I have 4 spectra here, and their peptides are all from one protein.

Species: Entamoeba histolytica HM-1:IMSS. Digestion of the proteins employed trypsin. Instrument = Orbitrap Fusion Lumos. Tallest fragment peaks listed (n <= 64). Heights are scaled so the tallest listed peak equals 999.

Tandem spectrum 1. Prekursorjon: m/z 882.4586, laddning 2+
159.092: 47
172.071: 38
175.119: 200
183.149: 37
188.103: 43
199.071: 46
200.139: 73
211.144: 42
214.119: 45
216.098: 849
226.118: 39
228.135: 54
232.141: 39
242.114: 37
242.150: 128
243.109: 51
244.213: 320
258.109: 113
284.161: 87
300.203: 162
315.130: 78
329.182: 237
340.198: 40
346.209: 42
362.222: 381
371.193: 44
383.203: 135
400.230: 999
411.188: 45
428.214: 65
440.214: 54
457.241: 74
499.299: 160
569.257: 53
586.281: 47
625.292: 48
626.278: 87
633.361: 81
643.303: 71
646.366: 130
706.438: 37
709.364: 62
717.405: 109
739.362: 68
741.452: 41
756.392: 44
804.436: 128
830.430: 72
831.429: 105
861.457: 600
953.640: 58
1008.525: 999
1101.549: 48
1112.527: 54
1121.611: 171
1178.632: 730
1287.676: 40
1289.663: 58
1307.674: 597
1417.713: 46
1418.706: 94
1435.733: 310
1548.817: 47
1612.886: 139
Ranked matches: {"TNIQEGIFGSAFVPQR": "99%"}
Ions assigned:
175.119,y(1)
400.230,y(3)
499.299,y(4)
646.366,y(5)
717.405,y(6)
804.436,y(7)
861.457,y(8)
1008.525,y(9)
1121.611,y(10)
1178.632,y(11)
1307.674,y(12)
1435.733,y(13)
1548.817,y(14)
216.098,b(2)
329.182,b(3)
457.241,b(4)
586.281,b(5)
643.303,b(6)
756.392,b(7)
383.203,y(3)-NH3
1289.663,y(12)-H2O
1417.713,y(13)-H2O
1418.706,y(13)-NH3
709.364,y(13)-H2O^2
199.071,b(2)-NH3
440.214,b(4)-NH3
569.257,b(5)-NH3
625.292,b(6)-H2O
626.278,b(6)-NH3
739.362,b(7)-NH3
188.103,a(2)
200.139,NI-CO internal
226.118,PQ internal
228.135,NI internal
242.150,IQ internal
258.109,QE internal
315.130,QEG internal
371.193,IQE internal
428.214,IQEG internal

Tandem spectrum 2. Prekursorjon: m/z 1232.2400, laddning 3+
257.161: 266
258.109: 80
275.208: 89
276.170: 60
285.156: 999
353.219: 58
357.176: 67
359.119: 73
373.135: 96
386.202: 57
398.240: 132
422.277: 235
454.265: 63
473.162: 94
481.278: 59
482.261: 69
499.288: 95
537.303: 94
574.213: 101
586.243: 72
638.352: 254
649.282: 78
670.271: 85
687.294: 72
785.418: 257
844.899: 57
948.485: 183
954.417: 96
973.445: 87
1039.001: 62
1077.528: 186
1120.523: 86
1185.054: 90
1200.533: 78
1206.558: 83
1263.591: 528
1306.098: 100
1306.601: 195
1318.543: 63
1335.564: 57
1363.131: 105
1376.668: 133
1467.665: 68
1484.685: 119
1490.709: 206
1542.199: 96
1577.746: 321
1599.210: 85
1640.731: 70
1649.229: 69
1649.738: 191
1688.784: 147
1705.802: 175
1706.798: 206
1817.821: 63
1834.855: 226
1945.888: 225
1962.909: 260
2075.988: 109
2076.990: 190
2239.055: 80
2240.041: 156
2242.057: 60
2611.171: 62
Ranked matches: {"GNILTNDNEINEEYIQEQSNLGEEYFTDFKK": "99%"}
Ions assigned:
275.208,y(2)
422.277,y(3)
537.303,y(4)
638.352,y(5)
785.418,y(6)
948.485,y(7)
1077.528,y(8)
1206.558,y(9)
1263.591,y(10)
1376.668,y(11)
1490.709,y(12)
1577.746,y(13)
1705.802,y(14)
1834.855,y(15)
1962.909,y(16)
2075.988,y(17)
2239.055,y(18)
2611.171,y(21)
1306.098,y(21)^2
1649.229,y(27)^2
285.156,b(3)
398.240,b(4)
499.288,b(5)
1688.784,y(14)-NH3
844.899,y(14)-NH3^2
1817.821,y(15)-NH3
1945.888,y(16)-NH3
973.445,y(16)-NH3^2
1640.731,y(27)-NH3^2
481.278,b(5)-H2O
482.261,b(5)-NH3
954.417,b(9)-NH3
257.161,a(3)
258.109,QE internal
276.170,FK internal
357.176,NEI internal
359.119,DNE internal
373.135,NEE internal
473.162,NDNE internal
1306.601,y(21)^2 M+1
1649.738,y(27)^2 M+1
1706.798,y(14) M+1
2076.990,y(17) M+1
2240.041,y(18) M+1

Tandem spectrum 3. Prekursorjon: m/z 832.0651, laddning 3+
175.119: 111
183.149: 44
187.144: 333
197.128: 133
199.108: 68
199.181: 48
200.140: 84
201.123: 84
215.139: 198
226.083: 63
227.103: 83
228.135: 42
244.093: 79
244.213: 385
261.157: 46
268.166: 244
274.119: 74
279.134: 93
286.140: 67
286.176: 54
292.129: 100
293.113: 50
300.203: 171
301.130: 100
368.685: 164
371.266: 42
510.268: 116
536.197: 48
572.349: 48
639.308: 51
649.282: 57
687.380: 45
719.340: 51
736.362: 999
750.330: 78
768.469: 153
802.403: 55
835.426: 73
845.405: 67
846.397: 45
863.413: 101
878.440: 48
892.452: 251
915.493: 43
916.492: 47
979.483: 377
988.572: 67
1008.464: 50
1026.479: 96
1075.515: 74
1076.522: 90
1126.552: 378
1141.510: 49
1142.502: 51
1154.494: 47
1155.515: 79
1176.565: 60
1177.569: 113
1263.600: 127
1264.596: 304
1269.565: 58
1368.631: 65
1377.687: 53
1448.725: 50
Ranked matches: {"TIYQEDLYENVFSGVPEYTAR": "99%"}
Ions assigned:
175.119,y(1)
510.268,y(4)
639.308,y(5)
736.362,y(6)
368.685,y(6)^2
835.426,y(7)
892.452,y(8)
979.483,y(9)
1126.552,y(10)
215.139,b(2)
750.330,b(6)
863.413,b(7)
1026.479,b(8)
1155.515,b(9)
1269.565,b(10)
1368.631,b(11)
719.340,y(6)-NH3
197.128,b(2)-H2O
845.405,b(7)-H2O
1008.464,b(8)-H2O
187.144,a(2)
199.108,PE-CO internal
226.083,EN-H2O internal
227.103,PE internal
244.093,EN internal
292.129,YQ internal
293.113,YE internal
536.197,YQED internal
Likely interfering peptide: LTAISTC[Carbamidomethyl]LDDIINGR/2 at m/z 831.43, with b(3) 286.176, y(5) 572.349, y(6) 687.380, y(7) 802.403, y(8) 915.493, y(9) 1075.515, y(10) 1176.565, y(11) 1263.600

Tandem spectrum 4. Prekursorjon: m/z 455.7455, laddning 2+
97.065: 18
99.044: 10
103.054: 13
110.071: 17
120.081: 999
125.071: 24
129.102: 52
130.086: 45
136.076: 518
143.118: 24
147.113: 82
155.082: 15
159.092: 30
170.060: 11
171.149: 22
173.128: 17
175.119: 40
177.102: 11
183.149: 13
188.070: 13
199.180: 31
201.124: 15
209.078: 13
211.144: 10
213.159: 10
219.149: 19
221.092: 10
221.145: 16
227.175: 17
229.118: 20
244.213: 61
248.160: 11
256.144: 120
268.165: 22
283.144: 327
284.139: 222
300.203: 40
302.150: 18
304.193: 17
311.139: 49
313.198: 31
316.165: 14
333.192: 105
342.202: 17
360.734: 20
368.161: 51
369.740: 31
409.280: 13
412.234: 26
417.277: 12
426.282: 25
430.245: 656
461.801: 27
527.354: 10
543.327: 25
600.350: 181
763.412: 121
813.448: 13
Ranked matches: {"FYGIPWK": "99%"}
Ions assigned:
147.113,y(1)
333.192,y(2)
430.245,y(3)
543.327,y(4)
600.350,y(5)
763.412,y(6)
311.139,b(2)
368.161,b(3)
129.102,y(1)-H2O
130.086,y(1)-NH3
316.165,y(2)-NH3
412.234,y(3)-H2O
283.144,a(2)
183.149,IP-CO internal
211.144,IP internal
221.092,YG internal
256.144,PW-CO internal
268.165,GIP internal
284.139,PW internal
120.081,Imm-F
136.076,Imm-Y
159.092,Imm-W

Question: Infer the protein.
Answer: Coronin (EHI_122800, C4M5M6).